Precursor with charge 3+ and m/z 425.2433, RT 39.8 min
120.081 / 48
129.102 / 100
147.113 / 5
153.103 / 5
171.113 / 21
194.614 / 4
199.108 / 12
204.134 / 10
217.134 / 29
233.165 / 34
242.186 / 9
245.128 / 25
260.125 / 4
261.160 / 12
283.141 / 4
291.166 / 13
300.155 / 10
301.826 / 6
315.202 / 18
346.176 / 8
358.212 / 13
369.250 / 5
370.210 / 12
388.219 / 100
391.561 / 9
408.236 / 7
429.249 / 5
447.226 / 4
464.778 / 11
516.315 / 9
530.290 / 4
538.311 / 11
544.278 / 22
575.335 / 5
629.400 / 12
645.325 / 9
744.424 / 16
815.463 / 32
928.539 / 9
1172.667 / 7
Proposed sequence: TPFLADLKPSGK
Confidence: 99%
Modifications: none
Molecular formula: C59H96N14O17
Precursor mass error: +0.2 ppm
Matched intensity: 95%
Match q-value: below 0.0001
Observed mass: 1272.708 Da
Residues the ladder does not order: none
Annotated peaks: 388.22 -> y4, 129.10 -> y1-H2O, 120.08 -> immonium F, 233.17 -> internal-FL-CO, 815.46 -> y8, 217.13 -> internal-PF-CO, 245.13 -> internal-PF, 544.28 -> internal-PFLAD, 171.11 -> a2, 315.20 -> y6^2, 744.42 -> y7, 358.21 -> internal-PFL, 291.17 -> y3, 370.21 -> y4-H2O, 199.11 -> b2, 629.40 -> y6, 261.16 -> internal-FL, 464.78 -> y9^2, 538.31 -> y10^2, 204.13 -> y2, 300.16 -> internal-LAD, 242.19 -> internal-LK, 516.32 -> y5, 645.33 -> b6, 391.56 -> y11^3, 928.54 -> y9, 346.18 -> b3, 408.24 -> y8^2, 1172.67 -> y11, 147.11 -> y1, 429.25 -> internal-PFLA, 447.23 -> internal-FLAD, 194.61 -> y4^2

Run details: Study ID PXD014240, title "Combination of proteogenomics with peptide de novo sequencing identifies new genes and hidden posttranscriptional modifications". Source organism: Sordaria macrospora. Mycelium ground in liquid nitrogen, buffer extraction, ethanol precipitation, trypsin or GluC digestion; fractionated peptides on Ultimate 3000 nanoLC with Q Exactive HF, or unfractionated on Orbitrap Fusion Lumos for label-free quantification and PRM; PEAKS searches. Experimental condition: strain: R19027 (wild type); genotype: wild type; genome: PRJNA391581; material: mycelium; time: 7 days; medium: BMM liquid medium; method: trypsin digestion, pH 8. The enzyme used for digestion was trypsin.